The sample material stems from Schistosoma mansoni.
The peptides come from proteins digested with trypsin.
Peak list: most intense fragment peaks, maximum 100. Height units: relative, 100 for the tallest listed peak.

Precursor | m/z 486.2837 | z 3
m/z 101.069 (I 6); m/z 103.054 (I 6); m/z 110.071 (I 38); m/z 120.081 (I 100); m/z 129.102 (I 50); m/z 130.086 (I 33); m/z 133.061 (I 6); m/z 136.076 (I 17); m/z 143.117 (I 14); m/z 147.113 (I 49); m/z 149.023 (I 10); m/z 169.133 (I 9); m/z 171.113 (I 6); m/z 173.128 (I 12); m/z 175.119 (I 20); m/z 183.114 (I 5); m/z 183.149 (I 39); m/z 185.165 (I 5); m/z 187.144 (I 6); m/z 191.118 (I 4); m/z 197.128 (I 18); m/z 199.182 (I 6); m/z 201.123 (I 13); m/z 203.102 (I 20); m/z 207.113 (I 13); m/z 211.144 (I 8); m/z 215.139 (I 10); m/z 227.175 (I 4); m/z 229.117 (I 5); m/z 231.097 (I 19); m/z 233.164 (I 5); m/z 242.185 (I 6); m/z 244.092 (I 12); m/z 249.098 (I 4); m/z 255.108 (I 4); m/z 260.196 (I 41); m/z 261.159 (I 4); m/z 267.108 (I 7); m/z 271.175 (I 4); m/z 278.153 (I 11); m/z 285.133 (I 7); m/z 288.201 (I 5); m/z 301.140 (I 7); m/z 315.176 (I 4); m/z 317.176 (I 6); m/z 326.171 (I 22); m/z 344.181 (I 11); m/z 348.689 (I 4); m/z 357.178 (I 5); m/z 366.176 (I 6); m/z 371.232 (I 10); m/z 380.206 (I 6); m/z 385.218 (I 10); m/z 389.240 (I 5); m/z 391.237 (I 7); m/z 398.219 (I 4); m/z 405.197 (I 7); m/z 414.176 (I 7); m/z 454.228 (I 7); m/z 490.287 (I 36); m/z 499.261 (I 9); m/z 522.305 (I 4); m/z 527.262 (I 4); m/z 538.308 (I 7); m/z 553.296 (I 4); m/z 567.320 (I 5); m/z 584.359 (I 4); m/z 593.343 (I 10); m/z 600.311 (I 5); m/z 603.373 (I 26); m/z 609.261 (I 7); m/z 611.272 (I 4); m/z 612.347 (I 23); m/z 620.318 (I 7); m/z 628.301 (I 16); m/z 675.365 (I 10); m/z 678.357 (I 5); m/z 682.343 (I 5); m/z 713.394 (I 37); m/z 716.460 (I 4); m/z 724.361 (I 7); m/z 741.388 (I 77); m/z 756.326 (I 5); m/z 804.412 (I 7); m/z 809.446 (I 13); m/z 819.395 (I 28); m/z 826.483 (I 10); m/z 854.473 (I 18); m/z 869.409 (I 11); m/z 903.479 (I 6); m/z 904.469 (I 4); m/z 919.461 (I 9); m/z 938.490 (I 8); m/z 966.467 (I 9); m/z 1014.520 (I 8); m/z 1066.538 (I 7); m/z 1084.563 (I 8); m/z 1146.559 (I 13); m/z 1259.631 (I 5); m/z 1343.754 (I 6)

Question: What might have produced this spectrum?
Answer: IDRLNELITELK - 99%

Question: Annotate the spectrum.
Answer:
b6+: 741.388
y1-H2O+: 129.102
y1+: 147.113
y2+: 260.196
a6+: 713.394
y4+: 490.287
y1-NH3+: 130.086
y5+: 603.373
b5+: 612.347
int(ITE-H2O): 326.171
b7+: 854.473
a2+: 201.123
int(ITE): 344.181
y3-H2O+: 371.232
b3+: 385.218
a7+: 826.483
int(DRLN): 499.261
b6-NH3+: 724.361
y11+: 1343.754
y2-H2O+: 242.185
b2+: 229.117
int(LNE): 357.178
y3+: 389.240
y6+: 716.460
Probable co-eluting peptide: VPIDQVEHFLMK/3 at m/z 485.93, with b2+ 197.128, y2+ 278.153, y3+ 391.237, y4+ 538.308, b5+ 553.296, y5+ 675.365, y6+ 804.412, y7+ 903.479, y9+ 1146.559